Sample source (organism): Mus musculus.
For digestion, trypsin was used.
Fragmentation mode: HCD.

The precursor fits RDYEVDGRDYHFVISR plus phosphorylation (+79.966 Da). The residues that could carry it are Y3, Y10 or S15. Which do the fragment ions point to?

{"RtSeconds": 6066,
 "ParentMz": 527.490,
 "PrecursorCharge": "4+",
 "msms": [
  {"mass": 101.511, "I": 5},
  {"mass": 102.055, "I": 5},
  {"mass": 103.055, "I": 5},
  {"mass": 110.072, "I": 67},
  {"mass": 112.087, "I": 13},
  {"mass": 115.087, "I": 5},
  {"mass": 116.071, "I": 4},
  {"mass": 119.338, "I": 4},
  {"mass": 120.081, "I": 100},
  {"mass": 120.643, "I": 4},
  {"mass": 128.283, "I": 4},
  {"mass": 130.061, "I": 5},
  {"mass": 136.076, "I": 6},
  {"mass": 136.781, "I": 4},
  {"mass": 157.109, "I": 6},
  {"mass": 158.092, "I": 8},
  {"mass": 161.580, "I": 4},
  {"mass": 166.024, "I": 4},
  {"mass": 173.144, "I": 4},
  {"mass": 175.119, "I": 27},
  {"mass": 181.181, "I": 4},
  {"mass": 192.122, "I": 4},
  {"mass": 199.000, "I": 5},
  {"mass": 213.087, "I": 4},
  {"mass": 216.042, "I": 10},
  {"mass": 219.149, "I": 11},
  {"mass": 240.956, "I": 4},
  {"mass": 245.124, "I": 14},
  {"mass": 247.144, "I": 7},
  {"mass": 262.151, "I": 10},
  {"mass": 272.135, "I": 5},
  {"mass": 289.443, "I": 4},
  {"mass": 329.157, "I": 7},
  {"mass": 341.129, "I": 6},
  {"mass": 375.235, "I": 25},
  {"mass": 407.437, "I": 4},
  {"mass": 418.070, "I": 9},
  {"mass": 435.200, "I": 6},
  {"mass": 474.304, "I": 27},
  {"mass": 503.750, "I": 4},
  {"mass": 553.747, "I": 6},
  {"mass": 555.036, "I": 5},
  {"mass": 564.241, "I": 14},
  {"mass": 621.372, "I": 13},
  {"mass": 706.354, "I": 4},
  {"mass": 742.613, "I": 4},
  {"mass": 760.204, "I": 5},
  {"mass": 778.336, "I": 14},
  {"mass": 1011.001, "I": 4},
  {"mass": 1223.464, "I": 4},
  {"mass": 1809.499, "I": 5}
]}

Evidence: y3 at 375.235, y4 at 474.304 and y5 at 621.372. Fits Y10. Does not fit S15. Y10, not Y3, is consistent with b3 at 435.200, b4 at 564.241 and b6 at 778.336. It is on Y10, making the peptide RDYEVDGRDY(ph)HFVISR.

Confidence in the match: 99%
Ion assignments:
* 175.119 = y1
* 262.151 = y2
* 375.235 = y3
* 474.304 = y4
* 621.372 = y5
* 272.135 = b2
* 435.200 = b3
* 564.241 = b4
* 778.336 = b6
* 553.747 = b9++
* 157.109 = y1-H2O
* 158.092 = y1-NH3
* 245.124 = y2-NH3
* 219.149 = internal-FV-CO
* 247.144 = internal-FV
* 329.157 = internal-DGR
* 102.055 = imm. E
* 110.072 = imm. H
* 112.087 = imm. R-NH3
* 120.081 = imm. F
* 136.076 = imm. Y
* 216.042 = imm. Y(ph)